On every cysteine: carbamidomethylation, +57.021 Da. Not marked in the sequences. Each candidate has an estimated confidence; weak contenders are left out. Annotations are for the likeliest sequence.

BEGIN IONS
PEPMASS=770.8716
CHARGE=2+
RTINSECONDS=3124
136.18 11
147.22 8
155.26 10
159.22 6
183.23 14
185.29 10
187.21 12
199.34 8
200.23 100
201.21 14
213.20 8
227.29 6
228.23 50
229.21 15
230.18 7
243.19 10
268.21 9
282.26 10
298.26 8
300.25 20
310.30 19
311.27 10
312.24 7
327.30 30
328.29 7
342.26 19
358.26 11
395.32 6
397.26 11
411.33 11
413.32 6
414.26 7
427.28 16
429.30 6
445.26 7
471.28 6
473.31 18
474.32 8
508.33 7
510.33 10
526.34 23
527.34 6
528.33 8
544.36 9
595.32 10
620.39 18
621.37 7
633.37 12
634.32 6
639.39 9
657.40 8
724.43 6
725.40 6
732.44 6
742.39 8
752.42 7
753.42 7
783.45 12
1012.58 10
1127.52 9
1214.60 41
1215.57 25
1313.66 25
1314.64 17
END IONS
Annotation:
136.18 → imm Y
147.22 → y1
200.23 → a2
228.23 → b2
310.30 → y2 or b3-NH3
327.30 → b3
397.26 → b4-NH3
414.26 → b4
473.31 → y3
620.39 → y4
621.37 → y4 13C
657.40 → y10^2+
783.45 → y5
1012.58 → y7
1127.52 → y8
1214.60 → y9
1215.57 → y9 13C
1313.66 → y10
1314.64 → y10 13C
Best candidate: NLVSDTQYFYYK (confident)
Modified residues: none; Monoisotopic mass: 1539.7246 Da; Mass error: +2.7 ppm; Bond coverage: 8 of 11; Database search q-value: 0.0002; Source protein: Chaperone protein DNAJ, putative (Tb07.15M23.340, Q57Y63); Species: Trypanosoma brucei; Residues the ladder does not order: N1-L2, T6-Q7

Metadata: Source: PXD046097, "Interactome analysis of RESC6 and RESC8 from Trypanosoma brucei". Biological source: Trypanosoma brucei. Sample conditions: strain: procyclic form 29-13; material: mitochondrial extract; extract: streptavidin pulldown of biotinylated proteins; genotype: RESC6-TurboID, RESC14 RNAi. Enzymatic digestion was performed using trypsin. Precursors were fragmented using HCD; instrument: Orbitrap Fusion Lumos. MS2 resolution: low (0.5 m/z tolerance).